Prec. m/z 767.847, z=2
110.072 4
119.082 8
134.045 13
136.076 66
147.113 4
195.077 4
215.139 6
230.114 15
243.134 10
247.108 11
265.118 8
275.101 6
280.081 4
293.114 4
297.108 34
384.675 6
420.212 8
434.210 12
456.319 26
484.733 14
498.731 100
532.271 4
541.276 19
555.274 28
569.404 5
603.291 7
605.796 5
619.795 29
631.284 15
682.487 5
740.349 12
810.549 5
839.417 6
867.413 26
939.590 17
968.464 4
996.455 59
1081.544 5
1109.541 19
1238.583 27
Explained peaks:
y(1)	134.045
y(2)	297.108
b(6)	631.284
b(7)++	384.675
b(8)	867.413
b(8)++	434.210
b(9)	996.455
b(9)++	498.731
b(10)	1109.541
b(10)++	555.274
b(11)	1238.583
b(11)++	619.795
a(6)	603.291
a(8)	839.417
a(9)	968.464
a(10)	1081.544
int EI-CO	215.139
int EI	243.134
int EY-CO	265.118
int EY-H2O	275.101
int EY	293.114
imm H	110.072
imm Y	136.076
First choice: [-17.0265]-QVGPEHHVEIEYD 99%
Mods: cyclisation to pyroglutamate on the N-terminus | Explained intensity: 75% | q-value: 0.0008 | Protein match: Fibrinogen gamma chain (FGG, A0A452UNH2) | Location: 434-446 | Observed mass: 1533.679 Da | Order taken from the database: Q1-H6

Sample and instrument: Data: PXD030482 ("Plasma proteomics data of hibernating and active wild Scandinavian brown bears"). This one is from Ursus arctos arctos. The sample: material: blood plasma (EDTA); extract: 50K MWCO filter permeate. Peptides were generated by digestion with trypsin. The instrument in this experiment was Q Exactive HF; ions were fragmented by HCD.